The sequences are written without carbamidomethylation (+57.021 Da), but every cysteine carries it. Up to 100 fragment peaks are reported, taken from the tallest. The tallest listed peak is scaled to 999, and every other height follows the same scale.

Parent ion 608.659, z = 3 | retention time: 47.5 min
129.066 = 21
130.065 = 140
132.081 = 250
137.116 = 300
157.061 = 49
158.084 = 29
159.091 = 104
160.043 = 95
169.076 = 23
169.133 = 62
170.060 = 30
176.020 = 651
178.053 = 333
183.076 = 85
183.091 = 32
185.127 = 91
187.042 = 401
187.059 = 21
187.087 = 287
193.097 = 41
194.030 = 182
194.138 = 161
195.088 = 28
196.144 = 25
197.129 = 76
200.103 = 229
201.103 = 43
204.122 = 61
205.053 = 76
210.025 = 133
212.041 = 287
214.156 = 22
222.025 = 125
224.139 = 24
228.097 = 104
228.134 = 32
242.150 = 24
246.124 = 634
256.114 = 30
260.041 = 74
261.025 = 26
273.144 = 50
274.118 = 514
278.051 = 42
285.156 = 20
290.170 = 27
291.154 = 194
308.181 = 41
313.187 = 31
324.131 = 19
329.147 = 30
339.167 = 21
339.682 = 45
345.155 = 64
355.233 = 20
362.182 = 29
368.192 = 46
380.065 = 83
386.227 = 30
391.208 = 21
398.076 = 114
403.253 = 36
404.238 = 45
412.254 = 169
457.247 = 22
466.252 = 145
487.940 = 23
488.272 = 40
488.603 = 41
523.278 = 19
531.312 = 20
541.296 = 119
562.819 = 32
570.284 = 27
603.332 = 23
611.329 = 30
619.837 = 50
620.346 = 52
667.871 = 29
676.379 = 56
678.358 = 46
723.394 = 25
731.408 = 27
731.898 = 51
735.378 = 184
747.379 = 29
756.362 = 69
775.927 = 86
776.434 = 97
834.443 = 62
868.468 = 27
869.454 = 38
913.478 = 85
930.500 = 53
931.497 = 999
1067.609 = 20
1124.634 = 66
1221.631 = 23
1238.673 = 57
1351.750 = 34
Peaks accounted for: 931.497 = y9, 246.124 = a2, 274.118 = b2, 735.378 = y7, 412.254 = y4, 466.252 = y9^2, 541.296 = y5, 159.091 = immonium W, 776.434 = y15^2 iso1, 185.127 = y1, 775.927 = y15^2, 913.478 = y9-H2O, 1124.634 = y11, 345.155 = b3, 834.443 = y8, 1238.673 = y12, 676.379 = y13^2, 731.898 = y14-NH3^2, 619.837 = y12^2, 368.192 = y7^2, 678.358 = y6, 339.682 = y6^2, 308.181 = internal-NGK[+8.0142], 1351.750 = y13, 228.134 = internal-GGL, 562.819 = y11^2, 313.187 = internal-AQL, 611.329 = y12-NH3^2, 667.871 = y13-NH3^2, 731.408 = y14-H2O^2, 1221.631 = y12-NH3, 457.247 = y9-H2O^2, 391.208 = internal-PVGH, 355.233 = y3, 1067.609 = y10, 285.156 = internal-LNG, 523.278 = y5-H2O, 324.131 = internal-GHE
Leading candidate: SWAQLNGK[+8.0142]PVGHEGGLR[+10.0083] (99%)
Modifications: a heavy SILAC label on K8 and a heavy SILAC label on R17 | Calculated mass: 1822.9557 Da | Matched intensity: 42% | Backbone bonds with an ion: 14 of 16 | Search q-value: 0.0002 | Protein match: Protein PRRC2B (PRRC2B, Q5JSZ5) | Taxon: Homo sapiens | Measured neutral mass: 1822.955 Da

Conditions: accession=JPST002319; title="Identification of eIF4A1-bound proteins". The sample was prepared from Homo sapiens. The enzyme used for digestion was trypsin. MS/MS acquired on Q Exactive.